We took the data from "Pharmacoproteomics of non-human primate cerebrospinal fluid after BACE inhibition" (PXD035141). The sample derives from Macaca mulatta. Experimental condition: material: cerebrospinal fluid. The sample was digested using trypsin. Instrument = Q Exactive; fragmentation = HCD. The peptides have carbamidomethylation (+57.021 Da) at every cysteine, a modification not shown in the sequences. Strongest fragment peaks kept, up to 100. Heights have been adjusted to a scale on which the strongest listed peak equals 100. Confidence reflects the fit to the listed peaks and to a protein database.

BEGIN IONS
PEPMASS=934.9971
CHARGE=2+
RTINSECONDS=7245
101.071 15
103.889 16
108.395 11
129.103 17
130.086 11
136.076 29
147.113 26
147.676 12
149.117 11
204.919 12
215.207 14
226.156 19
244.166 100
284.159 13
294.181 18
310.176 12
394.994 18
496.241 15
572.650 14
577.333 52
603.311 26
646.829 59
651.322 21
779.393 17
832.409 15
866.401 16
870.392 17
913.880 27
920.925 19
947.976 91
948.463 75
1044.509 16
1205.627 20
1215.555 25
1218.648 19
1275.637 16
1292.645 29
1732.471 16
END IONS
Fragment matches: 646.829 b11++, 577.333 y5, 1292.645 b11, 147.113 y1, 603.311 b10++, 651.322 b5, 1205.627 b10, 294.181 y2, 779.393 b14-H2O++, 129.103 y1-H2O, 1275.637 b11-NH3, 101.071 Q immonium, 284.159 int(PSV), 130.086 y1-NH3
Putative peptide: HRLEDIEQALSPSVFK, probable
Mods: none
Elemental formula: C83H133N23O26
Calculated mass: 1867.9792 Da
Explained intensity: 35%
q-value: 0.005
Stretches of unproven order: H1-D5, I6-L10, P12-V14